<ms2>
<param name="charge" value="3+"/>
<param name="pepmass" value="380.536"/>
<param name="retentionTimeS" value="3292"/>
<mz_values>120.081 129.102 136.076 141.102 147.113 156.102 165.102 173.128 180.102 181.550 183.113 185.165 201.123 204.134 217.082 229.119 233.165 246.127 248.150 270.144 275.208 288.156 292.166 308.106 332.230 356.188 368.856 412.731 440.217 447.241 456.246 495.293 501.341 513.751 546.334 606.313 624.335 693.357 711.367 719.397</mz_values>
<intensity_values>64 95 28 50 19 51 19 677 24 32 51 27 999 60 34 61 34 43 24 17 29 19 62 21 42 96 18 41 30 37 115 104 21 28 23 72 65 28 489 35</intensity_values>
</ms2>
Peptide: DISLSEYKGK, 0.99
Modified residues: none
Chemical formula: C50H82N12O18
Monoisotopic mass: 1138.5870 Da
Intensity explained: 64%
Backbone bonds with an ion: 8 of 9
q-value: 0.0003
Protein: Peroxiredoxin-1 (Prdx1, P35700)
Protein's organism: Mus musculus
Observed mass: 1138.586 Da
Residues the ladder does not order: D1-I2
Fragment matches: y1-18 = 129.10; Imm-Y = 136.08; y1 = 147.11; a2 = 201.12; y2 = 204.13; SE internal = 217.08; b2 = 229.12; y4^2 = 248.15; a3 = 288.16; YK internal = 292.17; y3 = 332.23; y6^2 = 356.19; y7^2 = 412.73; y8-18^2 = 447.24; y8^2 = 456.25; y4 = 495.29; y5 = 624.34; y6-18 = 693.36; y6 = 711.37

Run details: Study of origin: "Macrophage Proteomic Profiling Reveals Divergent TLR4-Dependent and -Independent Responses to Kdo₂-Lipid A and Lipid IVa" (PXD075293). Species of origin: Mus musculus. Experimental condition: strain: immortalized bone-marrow-derived macrophages (iBMDM); material: cells; genotype: AOAH knockout; treatment: Pam3CSK4 priming then transfected Kdo2-lipid A (double stimulation); time: 6 h priming then 24 h transfection. Protein digestion was performed with trypsin. Acquisition: HCD on LTQ Orbitrap Elite.